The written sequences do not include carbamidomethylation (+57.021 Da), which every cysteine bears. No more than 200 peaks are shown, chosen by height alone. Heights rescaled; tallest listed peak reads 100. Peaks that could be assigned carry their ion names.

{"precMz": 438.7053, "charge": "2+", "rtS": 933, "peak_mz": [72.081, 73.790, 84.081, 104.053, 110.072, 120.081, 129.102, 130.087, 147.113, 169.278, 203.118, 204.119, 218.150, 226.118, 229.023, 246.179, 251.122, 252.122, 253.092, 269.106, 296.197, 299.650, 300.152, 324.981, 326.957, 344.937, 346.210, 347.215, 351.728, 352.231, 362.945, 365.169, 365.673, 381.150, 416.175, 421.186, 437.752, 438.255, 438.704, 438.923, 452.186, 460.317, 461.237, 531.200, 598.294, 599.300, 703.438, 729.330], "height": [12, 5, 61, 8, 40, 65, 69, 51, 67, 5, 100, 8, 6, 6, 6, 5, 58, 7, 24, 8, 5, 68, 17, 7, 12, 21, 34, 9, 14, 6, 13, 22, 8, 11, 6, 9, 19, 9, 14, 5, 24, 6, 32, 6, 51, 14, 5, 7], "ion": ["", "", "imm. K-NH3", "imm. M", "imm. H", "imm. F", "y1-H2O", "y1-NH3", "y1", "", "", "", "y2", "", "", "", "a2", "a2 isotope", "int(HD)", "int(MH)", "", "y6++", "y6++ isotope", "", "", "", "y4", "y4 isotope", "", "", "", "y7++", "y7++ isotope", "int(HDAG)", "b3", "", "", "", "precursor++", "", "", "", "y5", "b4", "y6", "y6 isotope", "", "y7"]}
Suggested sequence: FMHDAGAK
P(correct): 0.99
PTMs: none
Precursor error: +0.1 ppm
Matched intensity: 72%
Backbone bonds with an ion: 6 of 7
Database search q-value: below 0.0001

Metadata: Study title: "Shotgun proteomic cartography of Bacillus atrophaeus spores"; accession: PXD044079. Taxon: Bacillus atrophaeus ATCC 9372. The protease here was trypsin. The experiment used Q Exactive HF as its mass spectrometer.